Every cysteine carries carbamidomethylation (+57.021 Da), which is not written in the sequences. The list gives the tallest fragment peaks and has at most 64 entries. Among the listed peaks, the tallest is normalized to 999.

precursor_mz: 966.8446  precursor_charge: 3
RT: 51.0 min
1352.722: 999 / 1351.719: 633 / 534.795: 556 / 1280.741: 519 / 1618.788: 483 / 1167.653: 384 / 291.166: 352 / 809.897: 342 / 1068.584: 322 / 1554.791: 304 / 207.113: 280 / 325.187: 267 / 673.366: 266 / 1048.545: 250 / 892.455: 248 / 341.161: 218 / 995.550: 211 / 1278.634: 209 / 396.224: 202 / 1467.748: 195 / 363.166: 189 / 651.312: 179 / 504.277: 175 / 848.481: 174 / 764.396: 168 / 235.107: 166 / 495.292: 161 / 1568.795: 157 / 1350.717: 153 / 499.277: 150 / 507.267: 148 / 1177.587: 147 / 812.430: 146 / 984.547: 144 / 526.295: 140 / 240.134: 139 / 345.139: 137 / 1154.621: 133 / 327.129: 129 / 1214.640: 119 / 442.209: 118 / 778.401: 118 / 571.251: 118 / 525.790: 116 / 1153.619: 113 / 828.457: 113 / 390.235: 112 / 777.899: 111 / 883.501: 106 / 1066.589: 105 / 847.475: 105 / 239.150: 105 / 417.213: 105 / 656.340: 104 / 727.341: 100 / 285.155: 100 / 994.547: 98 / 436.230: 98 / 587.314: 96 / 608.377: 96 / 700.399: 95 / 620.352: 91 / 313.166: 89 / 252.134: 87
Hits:
#1 KQPATFPLNAVIPGWTEGVQLM[Oxidation]NVGSK [0.99]
Modified residues: oxidation on M22
Monoisotopic mass: 2897.5109 Da
Share of listed intensity explained: 63%
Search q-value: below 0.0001
From protein: Peptidyl-prolyl cis-trans isomerase (fkpA, B6EPR0)
Protein positions: 196-222
Order not fixed by the main ion series: K1-T5, P7-L8, P13-W15, G18-V19, G25-K27
Ion assignments:
291.166,y3
390.235,y4
504.277,y5
651.312,y6
764.396,y7
892.455,y8
1048.545,y10
1177.587,y11
1278.634,y12
1618.788,y15
809.897,y15²⁺
526.295,b5
673.366,b6
883.501,b8
499.277,b9²⁺
1068.584,b10
534.795,b10²⁺
1167.653,b11
1280.741,b12
587.314,y6-CH4SO
700.399,y7-CH4SO
828.457,y8-CH4SO
984.547,y10-CH4SO
1214.640,y12-CH4SO
1554.791,y15-CH4SO
777.899,y15-CH4SO²⁺
239.150,b2-H2O
240.134,b2-NH3
656.340,b6-NH3
525.790,b10-H2O²⁺
285.155,NAV internal
325.187,PLN internal
341.161,PGW internal
396.224,PLNA internal
417.213,PATF internal
442.209,PGWT internal
495.292,PLNAV internal
571.251,PGWTE internal
608.377,PLNAVI internal
778.401,y15-CH4SO²⁺ isotope

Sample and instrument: The origin of the sample is Aliivibrio salmonicida LFI1238. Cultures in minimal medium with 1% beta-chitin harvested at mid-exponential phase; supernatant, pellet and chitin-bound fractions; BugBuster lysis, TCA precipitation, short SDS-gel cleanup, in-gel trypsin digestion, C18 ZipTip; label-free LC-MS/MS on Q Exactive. The sample was digested using trypsin. For these measurements the instrument was Q Exactive and fragmentation was done by HCD.